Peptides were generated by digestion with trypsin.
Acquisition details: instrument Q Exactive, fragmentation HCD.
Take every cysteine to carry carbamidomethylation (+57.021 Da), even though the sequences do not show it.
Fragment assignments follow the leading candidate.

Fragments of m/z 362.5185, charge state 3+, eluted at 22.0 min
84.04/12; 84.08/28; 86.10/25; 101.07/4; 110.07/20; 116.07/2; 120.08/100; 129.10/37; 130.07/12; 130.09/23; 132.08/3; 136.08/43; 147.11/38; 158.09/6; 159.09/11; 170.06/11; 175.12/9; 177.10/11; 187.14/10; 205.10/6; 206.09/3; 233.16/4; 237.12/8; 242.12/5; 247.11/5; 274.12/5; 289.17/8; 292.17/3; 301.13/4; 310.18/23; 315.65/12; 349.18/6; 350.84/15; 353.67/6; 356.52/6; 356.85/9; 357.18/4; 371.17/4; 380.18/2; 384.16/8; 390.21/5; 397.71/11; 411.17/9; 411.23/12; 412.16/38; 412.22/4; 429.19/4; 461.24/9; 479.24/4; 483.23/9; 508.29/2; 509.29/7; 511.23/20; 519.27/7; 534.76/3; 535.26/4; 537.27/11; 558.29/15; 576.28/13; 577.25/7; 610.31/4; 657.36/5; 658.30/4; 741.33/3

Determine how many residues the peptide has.
Peptide length = 8 residues.

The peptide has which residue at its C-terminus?
K, that is, lysine.

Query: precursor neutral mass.
1084.534 Da = 3 × (m/z − 1.00728).

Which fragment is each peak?
y1 = 147.11 | y2 = 310.18 | y3 = 411.23 | y4 = 558.29 | y5 = 657.36 | y6^2 = 397.71 | y7^2 = 479.24 | b3 = 429.19 | y1-H2O = 129.10 | y1-NH3 = 130.09 | y2-H2O = 292.17 | b2-H2O = 274.12 | b3-NH3 = 412.16 | b3-H2O^2 = 206.09 | b4-NH3 = 511.23 | b5-NH3 = 658.30 | b6-NH3^2 = 380.18 | a1 = 101.07 | p-H2O^3 = 356.52 | p-NH3^3 = 356.85 | internal YH = 301.13 | immonium Q-NH3 = 84.04 | immonium K-NH3 = 84.08 | immonium H = 110.07 | immonium F = 120.08 | immonium Y = 136.08

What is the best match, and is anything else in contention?
QYHVFTYK
Posterior probability: 0.99

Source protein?
Isocitrate dehydrogenase [NADP] (PSYICH_LOCUS5210, A0A9P0CM69), residues 199 to 206.

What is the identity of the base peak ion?
m/z: 120.08 | Ion: immonium F | Description: the immonium ion of phenylalanine

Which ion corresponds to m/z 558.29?
At m/z 558.29: y4, corresponding to the last 4 residues (FTYK), charge 1+.